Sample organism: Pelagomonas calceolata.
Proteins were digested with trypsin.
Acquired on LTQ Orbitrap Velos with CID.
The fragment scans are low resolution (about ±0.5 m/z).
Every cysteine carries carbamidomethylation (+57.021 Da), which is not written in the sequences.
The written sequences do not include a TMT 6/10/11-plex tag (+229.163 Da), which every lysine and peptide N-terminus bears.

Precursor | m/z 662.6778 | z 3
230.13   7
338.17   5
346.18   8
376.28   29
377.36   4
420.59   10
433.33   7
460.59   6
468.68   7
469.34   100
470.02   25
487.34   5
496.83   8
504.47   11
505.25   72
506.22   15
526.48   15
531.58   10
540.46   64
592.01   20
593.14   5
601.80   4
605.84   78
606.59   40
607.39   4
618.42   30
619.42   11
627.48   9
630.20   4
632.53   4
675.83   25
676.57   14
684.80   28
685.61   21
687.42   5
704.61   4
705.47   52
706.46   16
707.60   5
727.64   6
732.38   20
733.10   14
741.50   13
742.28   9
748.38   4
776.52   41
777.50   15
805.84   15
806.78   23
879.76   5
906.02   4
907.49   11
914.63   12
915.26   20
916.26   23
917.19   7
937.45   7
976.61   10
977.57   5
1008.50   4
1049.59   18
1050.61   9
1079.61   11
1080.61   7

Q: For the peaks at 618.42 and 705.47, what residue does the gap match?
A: The difference is 87.05, which corresponds to serine (S), residue mass 87.03.

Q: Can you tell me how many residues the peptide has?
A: 13 residues long.

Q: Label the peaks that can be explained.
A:
338.17: b3(2+)
376.28: y1
377.36: y1 M+1
469.34: b5(2+)
487.34: y2-18
505.25: y2
506.22: y2 M+1
540.46: b7(2+)
605.84: b8(2+)
618.42: y3
619.42: y3 M+1
675.83: b10-18(2+)
684.80: b10(2+)
687.42: y4-18
705.47: y4
706.46: y4 M+1
732.38: b11-18(2+)
741.50: b11(2+)
776.52: y5
777.50: y5 M+1
805.84: b12(2+)
907.49: y6
937.45: b5
1008.50: b6
1049.59: y8
1050.61: y8 M+1
1079.61: b7
1080.61: b7 M+1

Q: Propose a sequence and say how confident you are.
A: CREFDAAMASLEK (99%)

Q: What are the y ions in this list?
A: y1, y2, y3, y4, y5, y6 and y8.

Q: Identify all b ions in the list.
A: b3, b5, b6, b7, b8, b10, b11 and b12.